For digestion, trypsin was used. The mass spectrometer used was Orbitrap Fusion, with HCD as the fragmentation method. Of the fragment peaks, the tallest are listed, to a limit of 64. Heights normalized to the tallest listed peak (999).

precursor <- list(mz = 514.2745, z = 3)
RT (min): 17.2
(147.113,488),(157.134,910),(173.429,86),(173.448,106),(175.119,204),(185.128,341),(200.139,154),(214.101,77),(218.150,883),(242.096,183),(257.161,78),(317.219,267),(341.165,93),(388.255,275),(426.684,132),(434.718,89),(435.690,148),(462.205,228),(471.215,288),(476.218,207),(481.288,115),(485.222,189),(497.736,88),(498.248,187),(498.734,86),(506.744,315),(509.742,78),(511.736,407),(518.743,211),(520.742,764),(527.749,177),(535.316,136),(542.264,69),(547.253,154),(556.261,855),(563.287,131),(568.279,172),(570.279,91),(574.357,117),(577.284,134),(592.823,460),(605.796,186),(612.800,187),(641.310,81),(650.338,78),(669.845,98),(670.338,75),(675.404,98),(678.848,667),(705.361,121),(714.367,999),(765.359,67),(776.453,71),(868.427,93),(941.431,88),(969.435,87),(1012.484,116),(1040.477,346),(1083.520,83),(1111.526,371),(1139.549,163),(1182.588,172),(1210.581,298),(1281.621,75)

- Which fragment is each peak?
  y1 = 147.113, a2 = 157.134, b2 = 185.128, y2-H2O = 200.139, y2 = 218.150, y3 = 317.219, y4 = 388.255, b10-H2O²⁺ = 518.743, b10²⁺ = 527.749, b11-H2O²⁺ = 568.279, y6 = 574.357, b11²⁺ = 577.284, y11²⁺ = 592.823, b12²⁺ = 612.800, y12²⁺ = 650.338, y13-H2O²⁺ = 669.845, y13-NH3²⁺ = 670.338, y7 = 675.404, y13²⁺ = 678.848, y14-H2O²⁺ = 705.361, y14²⁺ = 714.367, b7 = 765.359, y8 = 776.453

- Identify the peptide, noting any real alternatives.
    LAGDDRHTTSVAVAK, almost certain

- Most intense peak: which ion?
  m/z 714.367 is identified as y14²⁺, representing the last 14 residues (AGDDRHTTSVAVAK), charge 2+.

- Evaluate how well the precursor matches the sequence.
  From the calculated m/z, 514.2741, an error of +0.7 ppm follows.